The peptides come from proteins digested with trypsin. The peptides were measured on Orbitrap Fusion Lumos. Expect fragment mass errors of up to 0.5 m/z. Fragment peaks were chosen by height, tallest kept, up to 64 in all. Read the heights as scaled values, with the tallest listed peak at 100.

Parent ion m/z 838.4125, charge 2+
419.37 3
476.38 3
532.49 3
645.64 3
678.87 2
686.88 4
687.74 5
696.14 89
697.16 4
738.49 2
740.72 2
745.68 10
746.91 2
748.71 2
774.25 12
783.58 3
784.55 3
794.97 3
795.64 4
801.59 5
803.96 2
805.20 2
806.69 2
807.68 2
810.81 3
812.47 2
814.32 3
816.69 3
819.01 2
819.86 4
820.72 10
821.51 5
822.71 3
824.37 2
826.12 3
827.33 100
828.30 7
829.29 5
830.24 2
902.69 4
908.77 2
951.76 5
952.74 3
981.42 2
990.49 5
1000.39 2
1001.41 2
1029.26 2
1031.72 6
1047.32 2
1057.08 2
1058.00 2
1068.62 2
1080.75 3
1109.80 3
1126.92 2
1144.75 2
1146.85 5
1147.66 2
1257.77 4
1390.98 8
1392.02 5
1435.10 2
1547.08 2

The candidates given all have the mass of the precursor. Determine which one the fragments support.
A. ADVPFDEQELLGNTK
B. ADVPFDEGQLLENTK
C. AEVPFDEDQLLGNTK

It is A, ADVPFDEQELLGNTK.

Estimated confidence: very strong
Peak identities:
419.37  y4
532.49  y5
696.14  y12++
745.68  y13++
774.25  b7 or y7
1144.75  b10
1146.85  y10
1147.66  y10 iso1
1257.77  b11
1390.98  y12
1392.02  y12 iso1